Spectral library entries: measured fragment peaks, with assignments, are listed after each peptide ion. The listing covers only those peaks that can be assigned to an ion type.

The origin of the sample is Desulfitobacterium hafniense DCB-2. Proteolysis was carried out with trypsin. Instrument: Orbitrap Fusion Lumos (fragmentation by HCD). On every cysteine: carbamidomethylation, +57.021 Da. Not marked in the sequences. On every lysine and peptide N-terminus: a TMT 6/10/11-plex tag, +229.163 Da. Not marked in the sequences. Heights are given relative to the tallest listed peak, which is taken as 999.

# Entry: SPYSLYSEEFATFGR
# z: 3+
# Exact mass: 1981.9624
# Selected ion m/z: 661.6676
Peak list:
120.08 / 268 = immonium F,
136.08 / 961 = immonium Y,
158.09 / 87 = y1-17,
175.12 / 152 = y1,
189.09 / 94 = int SE-28,
215.12 / 94 = y2-17,
217.08 / 152 = int SE,
230.17 / 171 = whole tag,
232.14 / 112 = y2,
317.21 / 326 = b1,
346.13 / 92 = int SEE,
362.19 / 111 = y3-17,
379.21 / 162 = y3,
480.26 / 266 = y4,
549.33 / 103 = a3,
551.30 / 345 = y5,
577.32 / 282 = b3,
636.36 / 178 = a4,
646.35 / 493 = b4-18,
664.36 / 999 = b4,
698.37 / 442 = y6,
749.45 / 264 = a5,
759.43 / 121 = b5-18,
777.44 / 735 = b5,
827.41 / 278 = y7,
940.51 / 154 = b6,
956.45 / 148 = y8,
1009.53 / 82 = b7-18,
1043.49 / 335 = y9,
1206.55 / 93 = y10
$$$$
Confidence: 99%

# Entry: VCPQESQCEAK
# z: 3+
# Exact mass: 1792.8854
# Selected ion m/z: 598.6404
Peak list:
102.06 / 38 = immonium E,
133.04 / 75 = immonium C(cam),
198.09 / 32 = int SQ-18,
216.10 / 62 = int SQ,
226.12 / 142 = int PQ,
230.17 / 217 = whole tag,
262.09 / 35 = int CE-28,
272.07 / 35 = int CE-18,
290.08 / 41 = int CE,
301.25 / 79 = a1,
329.24 / 236 = b1,
355.16 / 39 = int PQE,
376.28 / 307 = y1,
423.73 / 34 = y5-18(2+),
447.32 / 502 = y2,
461.28 / 115 = a2,
489.27 / 999 = b2,
558.35 / 76 = y3-18,
576.36 / 282 = y3,
686.39 / 104 = a4,
714.39 / 252 = b4,
736.39 / 288 = y4,
815.44 / 74 = a5,
843.43 / 155 = b5,
847.43 / 61 = y5-17,
864.45 / 30 = y5,
912.45 / 46 = b6-18,
930.47 / 58 = b6,
951.49 / 34 = y6
$$$$
Confidence: 99%

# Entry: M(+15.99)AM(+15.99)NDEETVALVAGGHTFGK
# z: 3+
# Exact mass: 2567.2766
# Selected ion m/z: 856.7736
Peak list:
110.07 / 335 = immonium H,
230.17 / 439 = whole tag,
376.28 / 226 = y1,
377.21 / 127 = b1,
400.74 / 155 = y5-18(2+),
433.30 / 656 = y2,
448.25 / 166 = b2,
580.37 / 999 = y3,
595.28 / 225 = b3,
681.42 / 999 = y4,
709.33 / 133 = b4,
760.36 / 284 = b5-64,
818.48 / 270 = y5,
824.35 / 293 = b5,
875.50 / 195 = y6,
889.40 / 280 = b6-64,
932.52 / 722 = y7,
953.40 / 271 = b6,
985.55 / 137 = y8-18,
1003.56 / 928 = y8,
1018.44 / 286 = b7-64,
1082.44 / 215 = b7,
1102.63 / 395 = y9,
1119.49 / 340 = b8-64,
1165.48 / 366 = b8-18,
1183.49 / 247 = b8,
1215.71 / 180 = y10,
1218.56 / 140 = b9-64,
1286.75 / 178 = y11,
1289.60 / 242 = b10-64
$$$$
Confidence: 99%